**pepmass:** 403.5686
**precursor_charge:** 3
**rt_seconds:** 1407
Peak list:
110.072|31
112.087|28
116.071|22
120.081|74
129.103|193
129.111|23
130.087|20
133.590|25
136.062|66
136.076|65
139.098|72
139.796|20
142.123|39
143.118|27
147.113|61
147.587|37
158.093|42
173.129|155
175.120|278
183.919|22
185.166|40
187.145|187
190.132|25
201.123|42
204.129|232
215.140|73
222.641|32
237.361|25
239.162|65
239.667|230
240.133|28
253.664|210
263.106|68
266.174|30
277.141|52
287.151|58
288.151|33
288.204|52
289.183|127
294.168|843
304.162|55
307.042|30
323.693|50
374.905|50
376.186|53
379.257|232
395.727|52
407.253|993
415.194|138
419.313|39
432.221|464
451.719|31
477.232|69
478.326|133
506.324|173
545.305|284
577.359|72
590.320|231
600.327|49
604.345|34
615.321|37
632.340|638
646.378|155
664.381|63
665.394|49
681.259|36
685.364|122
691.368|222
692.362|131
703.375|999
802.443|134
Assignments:
175.12: y(1) +R
304.16: y(2) +E
432.22: y(3) +Q
545.31: y(4) +L
632.34: y(5) +S
703.38: y(6) +A
802.44: y(7) +V
294.17: b(2) +RH
147.59: b(2)^2
407.25: b(3) +I
204.13: b(3)^2
506.32: b(4) +V
253.66: b(4)^2
577.36: b(5) +A
289.18: b(5)^2
158.09: y(1)-NH3
415.19: y(3)-NH3
685.36: y(6)-H2O
277.14: b(2)-NH3
646.38: b(6)-H2O
323.69: b(6)-H2O^2
266.17: a(2)
379.26: a(3)
478.33: a(4)
173.13: int. SL-CO
201.12: int. SL
110.07: imm(H)
112.09: imm(R-NH3)
Assignment: RHIVASLQER (almost certain)
PTMs: none
Calculated monoisotopic mass: 1207.6786 Da
Error: +4.5 ppm
Species: Homo sapiens
Observed mass: 1207.684 Da

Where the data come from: Sample origin: Homo sapiens. The fragmentation method was HCD.